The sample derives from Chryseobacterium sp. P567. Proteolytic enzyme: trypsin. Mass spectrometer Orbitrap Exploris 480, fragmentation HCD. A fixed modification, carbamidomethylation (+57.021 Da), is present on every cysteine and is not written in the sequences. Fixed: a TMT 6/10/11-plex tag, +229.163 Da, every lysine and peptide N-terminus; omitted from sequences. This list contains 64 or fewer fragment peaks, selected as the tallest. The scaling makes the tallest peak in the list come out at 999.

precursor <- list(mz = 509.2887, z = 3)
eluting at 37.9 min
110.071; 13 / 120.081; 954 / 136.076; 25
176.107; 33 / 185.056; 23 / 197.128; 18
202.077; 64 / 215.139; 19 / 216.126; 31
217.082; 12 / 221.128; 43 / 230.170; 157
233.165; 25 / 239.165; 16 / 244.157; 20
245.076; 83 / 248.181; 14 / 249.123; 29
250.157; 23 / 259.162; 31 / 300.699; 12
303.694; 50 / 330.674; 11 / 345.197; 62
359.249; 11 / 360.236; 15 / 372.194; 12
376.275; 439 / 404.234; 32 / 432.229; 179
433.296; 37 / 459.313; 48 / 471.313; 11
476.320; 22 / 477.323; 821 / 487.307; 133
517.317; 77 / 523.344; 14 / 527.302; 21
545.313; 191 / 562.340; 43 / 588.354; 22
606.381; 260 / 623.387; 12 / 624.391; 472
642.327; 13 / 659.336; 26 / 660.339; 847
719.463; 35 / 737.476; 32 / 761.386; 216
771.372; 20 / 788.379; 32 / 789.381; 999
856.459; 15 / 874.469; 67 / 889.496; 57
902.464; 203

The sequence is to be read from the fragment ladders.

A neutral mass of 1524.844 Da follows from the precursor at m/z 509.2887 with charge 3+.

The y series is read from the C-terminus and starts from water plus a proton (19.018):
y1 376.275: +357.257 = K(+229.16)
y2 477.323: +101.048 = T
y3 624.391: +147.068 = F
y4 737.476: +113.085 = L/I
From the last y ion up to MH+: 788.38 = a gap, left open

Take a proton (1.007) as the start and read the b series from the N-terminus:
b1 345.197: +344.190 = D with the terminal +229.16
b2 432.229: +87.032 = S
b3 545.313: +113.084 = L/I
b4 660.339: +115.026 = D
b5 789.381: +129.042 = E
b6 902.464: +113.083 = L/I
Gap between the last b ion and the whole peptide (MH+, less water): 605.38 = a gap, left open

The matching sequence is DSIDELFTK, which has a calculated mass of 1524.844 Da. The masses do not tell L from I, so that choice is not read from the ladders.

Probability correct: 0.99
Annotation:
* 376.275 = y1 +K
* 477.323 = y2 +T
* 239.165 = y2++
* 624.391 = y3 +F
* 737.476 = y4 +L
* 345.197 = b1 +D
* 432.229 = b2 +S
* 545.313 = b3 +I
* 660.339 = b4 +D
* 789.381 = b5 +E
* 902.464 = b6 +L
* 359.249 = y1-NH3
* 459.313 = y2-H2O
* 606.381 = y3-H2O
* 303.694 = y3-H2O++
* 719.463 = y4-H2O
* 360.236 = y4-H2O++
* 527.302 = b3-H2O
* 642.327 = b4-H2O
* 771.372 = b5-H2O
* 404.234 = a2
* 517.317 = a3
* 761.386 = a5
* 874.469 = a6
* 217.082 = DE-CO internal
* 221.128 = FT-CO internal
* 245.076 = DE internal
* 249.123 = FT internal
* 120.081 = imm. F
* 230.170 = intact tag